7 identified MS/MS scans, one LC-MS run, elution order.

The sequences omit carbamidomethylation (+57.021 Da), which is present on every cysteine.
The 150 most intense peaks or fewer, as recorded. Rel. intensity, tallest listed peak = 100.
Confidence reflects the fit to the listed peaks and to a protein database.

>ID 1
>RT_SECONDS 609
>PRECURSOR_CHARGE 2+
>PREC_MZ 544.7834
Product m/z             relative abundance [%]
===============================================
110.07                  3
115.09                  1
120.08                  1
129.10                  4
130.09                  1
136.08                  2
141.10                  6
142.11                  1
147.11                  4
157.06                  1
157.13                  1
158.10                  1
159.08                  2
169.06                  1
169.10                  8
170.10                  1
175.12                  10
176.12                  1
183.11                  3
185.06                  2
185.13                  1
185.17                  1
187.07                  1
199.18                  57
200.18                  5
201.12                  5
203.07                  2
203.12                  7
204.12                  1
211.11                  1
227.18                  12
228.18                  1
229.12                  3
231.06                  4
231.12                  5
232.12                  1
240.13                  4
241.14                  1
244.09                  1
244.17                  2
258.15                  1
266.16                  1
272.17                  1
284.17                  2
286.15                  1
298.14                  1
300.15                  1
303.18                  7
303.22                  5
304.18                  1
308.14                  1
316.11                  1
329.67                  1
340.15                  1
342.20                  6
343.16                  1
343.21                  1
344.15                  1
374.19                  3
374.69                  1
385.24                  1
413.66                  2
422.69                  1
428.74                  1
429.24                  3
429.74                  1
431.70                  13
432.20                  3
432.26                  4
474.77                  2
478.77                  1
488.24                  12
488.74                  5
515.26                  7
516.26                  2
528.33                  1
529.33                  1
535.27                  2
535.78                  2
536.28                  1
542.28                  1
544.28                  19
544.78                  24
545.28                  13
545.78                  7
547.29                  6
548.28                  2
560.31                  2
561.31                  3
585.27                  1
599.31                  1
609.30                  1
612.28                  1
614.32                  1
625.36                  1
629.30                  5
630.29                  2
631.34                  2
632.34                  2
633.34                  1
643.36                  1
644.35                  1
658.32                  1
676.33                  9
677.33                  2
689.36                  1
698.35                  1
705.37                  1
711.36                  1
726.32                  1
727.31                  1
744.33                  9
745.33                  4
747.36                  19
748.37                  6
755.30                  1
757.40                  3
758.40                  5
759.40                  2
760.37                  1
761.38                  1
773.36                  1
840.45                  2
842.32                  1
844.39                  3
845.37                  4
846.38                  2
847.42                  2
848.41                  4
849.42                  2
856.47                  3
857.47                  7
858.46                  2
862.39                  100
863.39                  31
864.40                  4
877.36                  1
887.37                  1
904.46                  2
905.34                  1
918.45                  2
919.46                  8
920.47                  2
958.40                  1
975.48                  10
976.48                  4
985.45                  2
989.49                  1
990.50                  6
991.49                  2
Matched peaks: 159.08: internal DA-CO, 175.12: y1, 176.12: y1+i, 187.07: internal DA, 199.18: a2, 200.18: a2+i, 201.12: internal ID-CO, 227.18: b2, 228.18: b2+i, 229.12: internal ID, 240.13: internal EK-H2O, 241.14: internal EK-H2O+i, 258.15: internal EK, 303.22: y2, 316.11: internal DAE, 329.67: y5-H2O^2, 342.20: b3, 343.21: b3+i, 374.19: y6^2, 374.69: y6^2+i, 422.69: y7-H2O^2, 431.70: y7^2, 488.24: y8^2, 488.74: y8^2+i, 535.78: p-H2O^2, 536.28: p-H2O^2+i, 542.28: b5, 544.78: p^2, 545.28: p^2+i, 545.78: p^2+2i, 658.32: y5-H2O, 676.33: y5, 677.33: y5+i, 747.36: y6, 748.37: y6+i, 844.39: y7-H2O, 845.37: y7-NH3, 862.39: y7, 863.39: y7+i, 864.40: y7+2i, 975.48: y8, 976.48: y8+i
Best hit: LIDAEDEKR
Estimated probability: 99%
Next best: none in contention

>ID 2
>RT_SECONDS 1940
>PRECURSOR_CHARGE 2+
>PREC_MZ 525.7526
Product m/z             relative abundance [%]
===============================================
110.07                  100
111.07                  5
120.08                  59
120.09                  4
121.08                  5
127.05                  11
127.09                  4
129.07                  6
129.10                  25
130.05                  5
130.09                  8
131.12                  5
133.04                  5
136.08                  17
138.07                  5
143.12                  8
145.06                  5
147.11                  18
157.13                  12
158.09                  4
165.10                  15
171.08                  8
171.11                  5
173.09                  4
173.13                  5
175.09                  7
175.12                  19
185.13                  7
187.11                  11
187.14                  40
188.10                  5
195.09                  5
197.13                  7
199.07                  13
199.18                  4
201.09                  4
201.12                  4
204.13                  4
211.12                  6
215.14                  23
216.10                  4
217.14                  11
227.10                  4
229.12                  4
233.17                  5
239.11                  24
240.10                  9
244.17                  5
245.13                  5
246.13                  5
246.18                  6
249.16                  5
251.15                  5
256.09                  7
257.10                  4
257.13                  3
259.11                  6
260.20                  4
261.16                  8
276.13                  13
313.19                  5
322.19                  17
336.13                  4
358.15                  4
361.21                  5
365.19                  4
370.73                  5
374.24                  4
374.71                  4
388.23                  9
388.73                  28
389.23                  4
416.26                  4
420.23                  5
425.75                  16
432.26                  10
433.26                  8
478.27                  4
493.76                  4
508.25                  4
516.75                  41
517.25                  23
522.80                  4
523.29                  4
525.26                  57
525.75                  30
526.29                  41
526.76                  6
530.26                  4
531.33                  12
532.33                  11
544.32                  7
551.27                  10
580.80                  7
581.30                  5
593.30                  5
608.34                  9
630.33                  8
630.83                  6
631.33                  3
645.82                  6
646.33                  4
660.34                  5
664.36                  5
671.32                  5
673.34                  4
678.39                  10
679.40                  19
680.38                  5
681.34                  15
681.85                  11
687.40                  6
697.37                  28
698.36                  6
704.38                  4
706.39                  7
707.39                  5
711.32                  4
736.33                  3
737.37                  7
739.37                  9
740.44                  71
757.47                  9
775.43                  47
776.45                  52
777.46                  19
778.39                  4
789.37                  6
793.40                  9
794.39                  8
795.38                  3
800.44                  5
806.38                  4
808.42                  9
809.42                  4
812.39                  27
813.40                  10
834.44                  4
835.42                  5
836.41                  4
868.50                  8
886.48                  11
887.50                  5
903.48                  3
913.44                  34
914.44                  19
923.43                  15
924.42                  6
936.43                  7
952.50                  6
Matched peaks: 129.10: y1-H2O, 130.09: y1-NH3, 133.04: immonium C(cam), 147.11: y1, 240.10: b2-H2O, 260.20: y2, 276.13: y4^2, 420.23: y3, 516.75: p-H2O^2, 517.25: p-H2O^2+i, 525.75: p^2, 551.27: y4, 664.36: y5, 793.40: y6
Best hit: EQELMCIK
Estimated probability: 90%
Next best: none in contention
Looks chimeric with: EIAEAYLGGK (2+), giving 204.13: y2, 261.16: y3, 374.24: y4, 608.34: y6, 808.42: y8

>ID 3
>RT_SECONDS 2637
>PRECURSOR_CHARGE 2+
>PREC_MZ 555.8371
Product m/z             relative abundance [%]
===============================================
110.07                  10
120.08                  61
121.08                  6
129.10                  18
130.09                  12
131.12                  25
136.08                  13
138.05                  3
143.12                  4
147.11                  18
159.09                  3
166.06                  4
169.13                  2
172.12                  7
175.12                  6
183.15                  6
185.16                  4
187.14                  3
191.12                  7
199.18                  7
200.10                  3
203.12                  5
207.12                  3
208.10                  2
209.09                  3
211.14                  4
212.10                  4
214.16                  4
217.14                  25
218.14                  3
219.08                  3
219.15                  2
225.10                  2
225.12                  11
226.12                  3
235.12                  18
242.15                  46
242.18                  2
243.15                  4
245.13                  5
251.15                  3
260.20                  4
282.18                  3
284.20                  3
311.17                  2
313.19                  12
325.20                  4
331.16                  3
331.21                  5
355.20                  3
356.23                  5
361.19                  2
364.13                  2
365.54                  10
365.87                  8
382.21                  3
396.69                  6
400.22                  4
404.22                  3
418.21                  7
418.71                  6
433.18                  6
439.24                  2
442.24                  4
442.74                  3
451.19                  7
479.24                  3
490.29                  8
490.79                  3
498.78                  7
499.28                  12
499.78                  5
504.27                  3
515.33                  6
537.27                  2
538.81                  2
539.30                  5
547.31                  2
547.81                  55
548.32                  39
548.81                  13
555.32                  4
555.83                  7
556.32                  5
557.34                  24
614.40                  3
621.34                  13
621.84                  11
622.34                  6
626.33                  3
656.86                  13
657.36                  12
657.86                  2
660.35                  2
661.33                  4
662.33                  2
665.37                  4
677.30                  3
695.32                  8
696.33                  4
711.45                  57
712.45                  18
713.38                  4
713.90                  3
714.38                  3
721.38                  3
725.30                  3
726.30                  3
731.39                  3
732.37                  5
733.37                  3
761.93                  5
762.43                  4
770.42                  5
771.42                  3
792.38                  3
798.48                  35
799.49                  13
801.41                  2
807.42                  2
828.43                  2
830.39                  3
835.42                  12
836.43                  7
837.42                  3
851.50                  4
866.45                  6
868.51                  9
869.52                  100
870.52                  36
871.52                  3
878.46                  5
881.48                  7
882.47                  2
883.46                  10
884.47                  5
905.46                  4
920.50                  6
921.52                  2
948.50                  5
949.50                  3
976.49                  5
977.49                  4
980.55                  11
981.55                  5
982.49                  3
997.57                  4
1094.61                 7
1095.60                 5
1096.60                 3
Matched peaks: 175.12: y1, 214.16: a2, 225.12: b2-NH3, 242.15: b2, 243.15: b2+i, 284.20: internal VAL, 313.19: b3, 331.21: y3, 355.20: internal ASPV, 356.23: y7^2, 382.21: b4-H2O, 400.22: b4, 490.29: y10-H2O^2, 490.79: y10-H2O^2+i, 515.33: y5, 614.40: y6, 711.45: y7, 712.45: y7+i, 798.48: y8, 799.49: y8+i, 869.52: y9, 870.52: y9+i, 871.52: y9+2i, 980.55: y10-NH3, 981.55: y10-NH3+i, 997.57: y10
Best hit: LQASPVALGVR
Estimated probability: 99%
Next best: none in contention

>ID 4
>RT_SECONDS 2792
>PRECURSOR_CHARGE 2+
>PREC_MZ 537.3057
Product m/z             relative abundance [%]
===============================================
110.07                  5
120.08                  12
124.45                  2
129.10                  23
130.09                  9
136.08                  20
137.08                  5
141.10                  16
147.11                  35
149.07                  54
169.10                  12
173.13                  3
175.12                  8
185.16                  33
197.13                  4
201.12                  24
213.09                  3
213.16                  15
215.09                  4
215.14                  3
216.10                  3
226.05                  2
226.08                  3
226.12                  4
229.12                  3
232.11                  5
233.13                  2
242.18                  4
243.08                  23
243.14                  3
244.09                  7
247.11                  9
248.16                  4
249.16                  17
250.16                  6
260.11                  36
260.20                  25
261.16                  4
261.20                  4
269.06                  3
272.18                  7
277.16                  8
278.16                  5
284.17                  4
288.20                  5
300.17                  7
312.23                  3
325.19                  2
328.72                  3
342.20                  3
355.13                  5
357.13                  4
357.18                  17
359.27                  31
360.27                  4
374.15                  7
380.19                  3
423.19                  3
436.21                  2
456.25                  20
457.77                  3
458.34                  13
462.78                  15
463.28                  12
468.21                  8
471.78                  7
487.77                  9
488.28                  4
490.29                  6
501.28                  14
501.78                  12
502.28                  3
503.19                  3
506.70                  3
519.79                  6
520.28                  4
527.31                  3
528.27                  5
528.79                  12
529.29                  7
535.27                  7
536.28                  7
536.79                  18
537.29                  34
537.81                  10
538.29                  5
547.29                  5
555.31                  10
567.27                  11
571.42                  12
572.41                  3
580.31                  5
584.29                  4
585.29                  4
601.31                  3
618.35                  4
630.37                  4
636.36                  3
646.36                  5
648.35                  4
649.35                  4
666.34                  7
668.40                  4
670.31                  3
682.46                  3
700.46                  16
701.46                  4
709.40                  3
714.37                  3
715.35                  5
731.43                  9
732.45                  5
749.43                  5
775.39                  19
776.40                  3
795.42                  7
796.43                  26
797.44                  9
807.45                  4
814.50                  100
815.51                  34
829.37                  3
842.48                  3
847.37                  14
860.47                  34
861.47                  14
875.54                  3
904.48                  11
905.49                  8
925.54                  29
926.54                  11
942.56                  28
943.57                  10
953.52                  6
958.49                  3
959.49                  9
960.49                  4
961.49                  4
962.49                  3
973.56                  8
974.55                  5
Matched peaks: 129.10: y1-H2O, 130.09: y1-NH3, 147.11: y1, 232.11: a2, 242.18: y2-H2O, 243.08: b2-NH3, 260.11: b2, 260.20: y2, 261.20: y2+i, 312.23: internal LVV, 342.20: internal ELV, 357.13: b3-NH3, 357.18: internal NEL, 359.27: y3, 360.27: y3+i, 374.15: b3, 456.25: internal NELV, 458.34: y4, 462.78: y8-H2O^2, 463.28: y8-H2O^2+i, 471.78: y8^2, 503.19: b4, 528.79: p-NH3^2, 571.42: y5, 682.46: y6-H2O, 700.46: y6, 715.35: b6, 814.50: y7, 815.51: y7+i, 925.54: y8-NH3, 926.54: y8-NH3+i, 942.56: y8, 943.57: y8+i
Best hit: MQNELVVLK
Estimated probability: 99%
Next best: none in contention

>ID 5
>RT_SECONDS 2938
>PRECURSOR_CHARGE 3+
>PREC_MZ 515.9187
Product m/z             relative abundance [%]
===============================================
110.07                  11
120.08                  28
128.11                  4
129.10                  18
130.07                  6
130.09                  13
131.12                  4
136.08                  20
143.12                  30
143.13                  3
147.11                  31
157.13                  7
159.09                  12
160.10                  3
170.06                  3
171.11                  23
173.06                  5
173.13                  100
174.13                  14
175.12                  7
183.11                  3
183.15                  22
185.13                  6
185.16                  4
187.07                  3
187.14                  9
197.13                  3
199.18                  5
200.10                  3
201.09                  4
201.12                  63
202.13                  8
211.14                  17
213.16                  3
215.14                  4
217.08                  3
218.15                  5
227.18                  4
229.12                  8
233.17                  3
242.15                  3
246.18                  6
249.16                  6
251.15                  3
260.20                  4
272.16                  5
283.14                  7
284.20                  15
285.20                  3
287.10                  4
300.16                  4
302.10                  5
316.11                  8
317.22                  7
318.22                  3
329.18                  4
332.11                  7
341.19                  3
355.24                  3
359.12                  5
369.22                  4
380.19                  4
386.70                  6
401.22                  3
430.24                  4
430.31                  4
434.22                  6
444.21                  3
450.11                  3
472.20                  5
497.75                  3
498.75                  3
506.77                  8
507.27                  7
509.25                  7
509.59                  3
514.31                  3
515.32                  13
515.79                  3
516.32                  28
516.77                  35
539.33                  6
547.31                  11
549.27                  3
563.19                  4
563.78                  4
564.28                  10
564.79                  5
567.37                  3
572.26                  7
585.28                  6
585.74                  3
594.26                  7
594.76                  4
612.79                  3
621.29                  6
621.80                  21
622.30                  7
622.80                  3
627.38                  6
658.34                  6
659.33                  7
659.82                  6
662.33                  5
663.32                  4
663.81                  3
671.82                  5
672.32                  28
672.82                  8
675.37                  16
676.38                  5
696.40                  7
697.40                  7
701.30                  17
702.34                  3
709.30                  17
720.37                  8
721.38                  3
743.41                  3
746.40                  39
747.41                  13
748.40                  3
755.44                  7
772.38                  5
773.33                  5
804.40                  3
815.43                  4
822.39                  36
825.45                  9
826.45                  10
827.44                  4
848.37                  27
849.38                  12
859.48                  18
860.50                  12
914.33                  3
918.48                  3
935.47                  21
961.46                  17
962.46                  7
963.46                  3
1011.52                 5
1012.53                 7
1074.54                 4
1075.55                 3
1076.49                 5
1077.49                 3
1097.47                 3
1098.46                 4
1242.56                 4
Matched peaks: 110.07: immonium H, 120.08: immonium F, 129.10: y1-H2O, 130.09: y1-NH3, 143.12: a2, 147.11: y1, 171.11: b2, 300.16: internal GEL, 302.10: internal DGE, 341.19: y3, 359.12: internal GDGE, 572.26: y5, 585.28: b6, 621.80: y11-H2O^2, 622.30: y11-H2O^2+i, 622.80: y11-H2O^2+2i, 701.30: y6, 848.37: y7, 849.38: y7+i, 961.46: y8, 962.46: y8+i, 963.46: y8+2i, 1074.54: y9, 1075.55: y9+i
Best hit: LGDGELLFECAGHK
Estimated probability: 99%
Next best: none in contention

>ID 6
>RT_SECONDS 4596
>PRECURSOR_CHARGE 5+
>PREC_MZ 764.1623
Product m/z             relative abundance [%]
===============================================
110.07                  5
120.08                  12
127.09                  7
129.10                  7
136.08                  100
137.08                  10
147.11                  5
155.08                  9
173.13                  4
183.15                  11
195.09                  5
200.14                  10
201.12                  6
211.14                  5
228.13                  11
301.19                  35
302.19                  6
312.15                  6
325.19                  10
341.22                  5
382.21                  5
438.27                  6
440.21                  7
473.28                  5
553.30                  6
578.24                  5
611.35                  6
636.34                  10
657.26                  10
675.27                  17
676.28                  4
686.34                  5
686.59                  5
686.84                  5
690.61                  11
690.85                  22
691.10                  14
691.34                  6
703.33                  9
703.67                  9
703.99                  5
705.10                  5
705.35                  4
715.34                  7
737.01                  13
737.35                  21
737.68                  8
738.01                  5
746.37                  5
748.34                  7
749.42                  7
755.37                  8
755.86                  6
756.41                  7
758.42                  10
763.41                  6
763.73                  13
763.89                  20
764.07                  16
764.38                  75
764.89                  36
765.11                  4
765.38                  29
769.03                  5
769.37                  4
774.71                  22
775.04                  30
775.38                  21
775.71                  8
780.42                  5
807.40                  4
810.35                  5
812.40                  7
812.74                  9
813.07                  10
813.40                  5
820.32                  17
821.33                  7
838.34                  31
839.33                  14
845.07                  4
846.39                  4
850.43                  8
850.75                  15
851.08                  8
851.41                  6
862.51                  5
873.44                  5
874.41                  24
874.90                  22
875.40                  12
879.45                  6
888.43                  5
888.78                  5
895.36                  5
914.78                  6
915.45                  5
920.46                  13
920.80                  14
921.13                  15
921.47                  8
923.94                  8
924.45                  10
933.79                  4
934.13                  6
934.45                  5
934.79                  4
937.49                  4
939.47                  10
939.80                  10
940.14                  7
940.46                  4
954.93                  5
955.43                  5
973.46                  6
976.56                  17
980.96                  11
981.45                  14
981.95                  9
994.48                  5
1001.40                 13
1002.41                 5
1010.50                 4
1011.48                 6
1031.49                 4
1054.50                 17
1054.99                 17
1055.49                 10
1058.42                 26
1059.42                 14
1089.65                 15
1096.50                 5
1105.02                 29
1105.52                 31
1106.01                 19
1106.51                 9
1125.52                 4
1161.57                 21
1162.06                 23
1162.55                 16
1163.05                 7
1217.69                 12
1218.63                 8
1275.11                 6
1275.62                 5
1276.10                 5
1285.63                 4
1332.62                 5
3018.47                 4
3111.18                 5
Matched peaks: 110.07: immonium H, 120.08: immonium F, 127.09: internal GP-CO, 129.10: y1-H2O, 136.08: immonium Y, 137.08: immonium Y+i, 147.11: y1, 155.08: internal GP, 183.15: internal PL-CO, 195.09: b2, 200.14: internal LN-CO, 211.14: internal PL, 228.13: internal LN, 301.19: y3, 302.19: y3+i, 325.19: internal PLN, 341.22: internal LNL, 382.21: internal GPLN, 438.27: internal PLNL, 578.24: b10^2, 611.35: y6, 657.26: b6-H2O, 675.27: b6, 676.28: b6+i, 703.33: y18^3, 703.67: y18^3+i, 737.01: y19^3, 737.35: y19^3+i, 737.68: y19^3+2i, 748.34: b13^2, 755.37: y13-H2O^2, 755.86: y13-H2O^2+i, 758.42: y7, 774.71: y20^3, 775.04: y20^3+i, 775.38: y20^3+2i, 775.71: y20^3+3i, 810.35: a7, 812.40: y21^3, 812.74: y21^3+i, 813.07: y21^3+2i, 813.40: y21^3+3i, 820.32: b7-H2O, 821.33: b7-H2O+i, 838.34: b7, 839.33: b7+i, 846.39: b15-H2O^2, 850.43: y22^3, 873.44: y8, 874.41: y15^2, 920.46: y24^3, 920.80: y24^3+i, 921.13: y24^3+2i, 921.47: y24^3+3i, 923.94: y16^2, 924.45: y16^2+i, 939.47: y25^3, 939.80: y25^3+i, 940.14: y25^3+2i, 980.96: y17^2, 981.45: y17^2+i, 981.95: y17^2+2i, 1001.40: b8, 1010.50: y9, 1054.50: y18^2, 1054.99: y18^2+i, 1055.49: y18^2+2i, 1058.42: b9, 1059.42: b9+i, 1096.50: y19-NH3^2, 1105.02: y19^2, 1105.52: y19^2+i, 1106.01: y19^2+2i, 1106.51: y19^2+3i, 1161.57: y20^2, 1162.06: y20^2+i, 1162.55: y20^2+2i, 1163.05: y20^2+3i, 1275.11: y22^2
Best hit: GHETYSYYGPLNLLTFNVGYHNEHHDFPNVPGK
Estimated probability: 99%
Next best: none in contention

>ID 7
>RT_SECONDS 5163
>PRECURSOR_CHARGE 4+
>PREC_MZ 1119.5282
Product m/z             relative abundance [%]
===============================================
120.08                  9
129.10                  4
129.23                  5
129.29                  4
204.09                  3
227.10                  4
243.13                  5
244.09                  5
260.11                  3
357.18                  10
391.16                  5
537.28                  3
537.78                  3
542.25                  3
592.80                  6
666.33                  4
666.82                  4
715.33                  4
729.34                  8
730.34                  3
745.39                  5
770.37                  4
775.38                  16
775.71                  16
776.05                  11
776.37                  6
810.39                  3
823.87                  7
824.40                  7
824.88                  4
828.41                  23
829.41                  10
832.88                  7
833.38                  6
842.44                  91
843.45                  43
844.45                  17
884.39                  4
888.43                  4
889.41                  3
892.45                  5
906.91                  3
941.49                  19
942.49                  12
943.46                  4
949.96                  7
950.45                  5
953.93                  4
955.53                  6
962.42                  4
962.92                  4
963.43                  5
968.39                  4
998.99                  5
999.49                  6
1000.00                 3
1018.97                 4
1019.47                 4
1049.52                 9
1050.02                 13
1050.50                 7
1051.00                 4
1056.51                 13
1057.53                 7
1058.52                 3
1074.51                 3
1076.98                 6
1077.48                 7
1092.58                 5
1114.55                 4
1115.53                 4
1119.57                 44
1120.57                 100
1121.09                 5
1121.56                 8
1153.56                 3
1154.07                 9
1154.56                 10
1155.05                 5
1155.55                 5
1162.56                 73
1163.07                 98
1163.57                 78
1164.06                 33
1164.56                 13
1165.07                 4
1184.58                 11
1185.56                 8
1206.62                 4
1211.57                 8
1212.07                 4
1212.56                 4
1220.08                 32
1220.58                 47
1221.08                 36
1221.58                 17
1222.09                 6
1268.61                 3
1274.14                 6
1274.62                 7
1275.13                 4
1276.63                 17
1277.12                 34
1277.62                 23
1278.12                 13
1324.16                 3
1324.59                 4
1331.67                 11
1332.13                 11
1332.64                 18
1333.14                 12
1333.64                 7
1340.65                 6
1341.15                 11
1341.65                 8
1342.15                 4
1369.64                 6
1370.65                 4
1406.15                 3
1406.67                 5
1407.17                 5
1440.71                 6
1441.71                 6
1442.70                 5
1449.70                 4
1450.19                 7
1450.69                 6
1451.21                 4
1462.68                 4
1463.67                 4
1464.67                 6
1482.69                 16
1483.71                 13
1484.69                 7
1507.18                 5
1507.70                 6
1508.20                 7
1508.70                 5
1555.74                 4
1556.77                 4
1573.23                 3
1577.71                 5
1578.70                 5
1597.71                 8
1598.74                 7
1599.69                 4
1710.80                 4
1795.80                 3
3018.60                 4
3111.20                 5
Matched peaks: 120.08: immonium F, 129.10: y1-H2O, 227.10: internal PE, 243.13: b2, 244.09: internal NE, 260.11: internal MQ, 357.18: internal LDQ, 391.16: internal DQF, 542.25: internal PETVD, 592.80: b10^2, 666.33: b11^2, 729.34: b6, 745.39: y6, 775.38: y20^3, 775.71: y20^3+i, 776.05: y20^3+2i, 810.39: b7-H2O, 823.87: b14-H2O^2, 828.41: b7, 829.41: b7+i, 832.88: b14^2, 833.38: b14^2+i, 842.44: y7, 843.45: y7+i, 844.45: y7+2i, 889.41: b15-H2O^2, 941.49: b8, 942.49: b8+i, 953.93: b16-NH3^2, 955.53: y8, 962.42: b16^2, 962.92: b16^2+i, 963.43: b16^2+2i, 998.99: y17^2, 999.49: y17^2+i, 1018.97: b17^2, 1019.47: b17^2+i, 1049.52: y18^2, 1050.02: y18^2+i, 1056.51: b9, 1092.58: y9, 1153.56: y20-H2O^2, 1154.07: y20-NH3^2, 1154.56: y20-NH3^2+i, 1162.56: y20^2, 1163.07: y20^2+i, 1163.57: y20^2+2i, 1164.06: y20^2+3i, 1184.58: b10, 1206.62: y10, 1211.57: y21-NH3^2, 1212.07: y21-NH3^2+i, 1212.56: y21-NH3^2+2i, 1220.08: y21^2, 1220.58: y21^2+i, 1221.08: y21^2+2i, 1221.58: y21^2+3i, 1276.63: y22^2, 1331.67: b11, 1332.13: y23-NH3^2, 1332.64: y23-NH3^2+i, 1333.14: y23-NH3^2+2i, 1333.64: y23-NH3^2+3i, 1340.65: y23^2, 1341.15: y23^2+i, 1341.65: y23^2+2i, 1342.15: y23^2+3i, 1406.15: y24^2, 1440.71: y12, 1441.71: y12+i, 1442.70: y12+2i, 1449.70: y25^2, 1450.19: y25^2+i, 1450.69: y25^2+2i, 1451.21: y25^2+3i, 1462.68: b12, 1507.18: y26^2, 1507.70: y26^2+i, 1508.20: y26^2+2i, 1508.70: y26^2+3i, 1555.74: y13, 1577.71: b13, 1795.80: b15
Best hit: IEDKNEVLDQFMDSMQLDPETVDNLDAYNHIPPQLMEK
Estimated probability: 99%
Next best: none in contention

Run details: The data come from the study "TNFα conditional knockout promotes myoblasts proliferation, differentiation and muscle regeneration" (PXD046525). Sample species: Mus musculus. The study asks how loss of TNFα in muscle affects myoblast differentiation and which proteins in the TNFα pathway change. Primary myoblasts from floxed control and TNFα conditional knockout mice were differentiated for 2 days, and their nuclear and cytoplasmic proteins were profiled separately. Conditions of this sample: material: primary myoblasts; genotype: floxed control (Tnf flox); time: 2 days differentiation; extract: cytoplasmic protein fraction. Enzyme: trypsin. Spectra were acquired by HCD fragmentation; the instrument was Orbitrap Exploris 480.